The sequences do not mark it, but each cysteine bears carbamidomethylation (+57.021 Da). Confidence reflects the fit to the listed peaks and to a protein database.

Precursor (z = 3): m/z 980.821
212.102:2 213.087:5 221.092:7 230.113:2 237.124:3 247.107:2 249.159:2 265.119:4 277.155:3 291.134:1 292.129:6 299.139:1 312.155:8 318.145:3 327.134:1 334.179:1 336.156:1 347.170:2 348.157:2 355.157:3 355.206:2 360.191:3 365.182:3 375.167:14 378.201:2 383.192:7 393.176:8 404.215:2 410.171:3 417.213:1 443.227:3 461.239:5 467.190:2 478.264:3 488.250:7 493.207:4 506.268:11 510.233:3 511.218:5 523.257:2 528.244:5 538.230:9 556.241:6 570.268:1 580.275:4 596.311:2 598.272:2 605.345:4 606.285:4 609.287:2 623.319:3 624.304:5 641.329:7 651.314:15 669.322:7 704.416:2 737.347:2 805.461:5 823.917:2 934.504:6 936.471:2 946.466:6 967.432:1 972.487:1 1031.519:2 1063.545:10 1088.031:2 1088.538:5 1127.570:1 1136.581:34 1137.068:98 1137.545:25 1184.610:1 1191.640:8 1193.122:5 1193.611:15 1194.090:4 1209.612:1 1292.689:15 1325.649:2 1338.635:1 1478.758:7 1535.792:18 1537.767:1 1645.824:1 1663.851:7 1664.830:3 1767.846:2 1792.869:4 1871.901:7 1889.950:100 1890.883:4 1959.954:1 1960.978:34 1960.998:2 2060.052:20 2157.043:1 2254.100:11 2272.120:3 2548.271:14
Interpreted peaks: 506.268 (y4), 605.345 (y5 +V), 704.416 (y6 +V), 805.461 (y7 +T), 934.504 (y8 +E), 1063.545 (y9 +E), 1191.640 (y10 +K), 1292.689 (y11 +T), 1478.758 (y12 +W), 1535.792 (y13 +G), 1663.851 (y14 +Q), 1792.869 (y15 +E), 1889.950 (y16 +P), 1960.978 (y17 +A), 2060.052 (y18 +V), 1088.031 (y19^2+ +D), 2272.120 (y20 +P), 1136.581 (y20^2+), 1193.122 (y21^2+ +L), 2548.271 (y22 +Y), 221.092 (b2 +YG), 292.129 (b3 +A), 393.176 (b4 +T), 556.241 (b5 +Y), 669.322 (b6 +L), 1645.824 (y14-H2O), 823.917 (y14-NH3^2+), 936.471 (y16-H2O^2+), 972.487 (y17-NH3^2+), 2157.043 (y19-H2O), 2254.100 (y20-H2O), 1127.570 (y20-H2O^2+), 1184.610 (y21-NH3^2+), 375.167 (b4-H2O), 538.230 (b5-H2O), 651.314 (b6-H2O), 365.182 (a4), 528.244 (a5), 641.329 (a6), 212.102 (int. GAT-H2O), 213.087 (int. PD), 230.113 (int. GAT), 237.124 (int. TY-CO), 247.107 (int. TY-H2O), 249.159 (int. YL-CO), 265.119 (int. TY), 277.155 (int. YL), 312.155 (int. PDV), 318.145 (int. ATY-H2O), 336.156 (int. ATY), 360.191 (int. TYL-H2O), 378.201 (int. TYL), 383.192 (int. PDVA), 609.287 (int. PDVAPE)
Best hit: YGATYLPDVAPEQGWTKEETVVSLMR
Match confidence: 0.99
Other possibilities: none
Bond coverage: 21 of 25 | From protein: AMMECR1 domain-containing protein (SMACR_06406, A0A8S8ZHC6) | Location: 236-261 | Protein's organism: Sordaria macrospora | Measured neutral mass: 2939.441 Da

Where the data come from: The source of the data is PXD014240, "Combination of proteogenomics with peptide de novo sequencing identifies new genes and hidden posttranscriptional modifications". The specimen is from Sordaria macrospora. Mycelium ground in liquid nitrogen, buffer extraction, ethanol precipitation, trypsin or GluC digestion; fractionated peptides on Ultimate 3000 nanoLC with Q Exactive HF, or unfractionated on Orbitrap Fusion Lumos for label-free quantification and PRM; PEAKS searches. Digestion enzyme: trypsin.